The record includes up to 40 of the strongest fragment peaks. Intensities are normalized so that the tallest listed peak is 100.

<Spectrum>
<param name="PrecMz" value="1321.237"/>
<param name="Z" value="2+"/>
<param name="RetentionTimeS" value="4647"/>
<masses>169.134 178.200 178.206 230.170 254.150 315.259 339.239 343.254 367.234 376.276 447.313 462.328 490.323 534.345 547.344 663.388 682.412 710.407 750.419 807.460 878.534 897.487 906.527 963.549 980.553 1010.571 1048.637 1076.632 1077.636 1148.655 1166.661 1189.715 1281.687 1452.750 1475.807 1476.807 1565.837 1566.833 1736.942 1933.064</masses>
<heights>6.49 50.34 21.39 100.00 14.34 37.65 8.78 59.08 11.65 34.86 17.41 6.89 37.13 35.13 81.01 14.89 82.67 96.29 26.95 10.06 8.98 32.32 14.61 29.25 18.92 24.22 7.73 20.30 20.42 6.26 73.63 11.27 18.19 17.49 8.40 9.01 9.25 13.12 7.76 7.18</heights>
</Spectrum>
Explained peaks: y1+ at 376.276; y2+ at 447.313; y3+ at 534.345; y4+ at 663.388; y5+ at 750.419; y6+ at 897.487; y7+ at 1010.571; y9+ at 1166.661; y10+ at 1281.687; y12+ at 1452.750; y13+ at 1565.837; b1+ at 343.254; b2+ at 490.323; b3+ at 547.344; b4+ at 710.407; b5+ at 807.460; b6+ at 906.527; b7+ at 963.549; b8+ at 1076.632; b9+ at 1189.715; b12+ at 1475.807; y9-H2O+ at 1148.655; a1+ at 315.259; a2+ at 462.328; a4+ at 682.412; a6+ at 878.534; a8+ at 1048.637; int. PVG at 254.150; int. PVGI at 367.234; tag ion at 230.170; b8+ iso1 at 1077.636; b12+ iso1 at 1476.807; y13+ iso1 at 1566.833
Candidates, best first:
1) (+229.16)-IFGYPVGIIGNN(+0.98)GVLFSESAK(+229.16)	0.99
Formula: C118[13C]8H195N25[15N]2O34
Explained intensity: 89%

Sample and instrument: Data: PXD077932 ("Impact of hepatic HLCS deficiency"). Sample: Mus musculus. Experimental condition: run type: fraction series; material: liver; genotype: Hlcs floxed; time: 24 h fasted; tmt mix: eGFP-injected control and iCre-injected Hlcs liver knockout; fraction: 12. Enzymatic digestion was performed using trypsin. Tandem mass spectra were obtained on Orbitrap Fusion Lumos by means of HCD fragmentation.